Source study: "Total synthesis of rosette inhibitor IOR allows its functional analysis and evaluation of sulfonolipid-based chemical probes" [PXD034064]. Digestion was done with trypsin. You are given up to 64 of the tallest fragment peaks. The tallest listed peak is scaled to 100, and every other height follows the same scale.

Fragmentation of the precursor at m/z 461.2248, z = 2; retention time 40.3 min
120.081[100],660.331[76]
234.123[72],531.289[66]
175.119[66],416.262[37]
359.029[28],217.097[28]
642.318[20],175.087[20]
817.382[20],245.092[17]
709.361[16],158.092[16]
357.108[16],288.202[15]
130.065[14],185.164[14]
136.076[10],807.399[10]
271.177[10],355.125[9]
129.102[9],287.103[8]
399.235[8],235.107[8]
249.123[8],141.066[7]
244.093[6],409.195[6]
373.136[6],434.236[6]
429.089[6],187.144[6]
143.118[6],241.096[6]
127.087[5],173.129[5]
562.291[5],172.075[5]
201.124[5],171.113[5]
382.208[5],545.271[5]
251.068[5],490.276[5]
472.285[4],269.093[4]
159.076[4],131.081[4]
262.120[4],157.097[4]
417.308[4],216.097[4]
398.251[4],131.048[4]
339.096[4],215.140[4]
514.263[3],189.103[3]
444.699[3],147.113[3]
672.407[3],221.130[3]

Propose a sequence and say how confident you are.
1. NFEDQLR	very high

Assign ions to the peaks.
* 120.081 = immonium F
* 158.092 = y1-NH3+
* 175.119 = y1+
* 216.097 = internal DQ-CO
* 234.123 = a2+
* 244.093 = internal DQ
* 245.092 = b2-NH3+
* 262.120 = b2+
* 271.177 = y2-NH3+
* 288.202 = y2+
* 355.125 = internal EDQ-H2O
* 373.136 = internal EDQ
* 398.251 = y3-H2O+
* 399.235 = y3-NH3+
* 416.262 = y3+
* 514.263 = y4-NH3+
* 531.289 = y4+
* 642.318 = y5-H2O+
* 660.331 = y5+
* 807.399 = y6+

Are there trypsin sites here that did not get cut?
Missed sites: 0.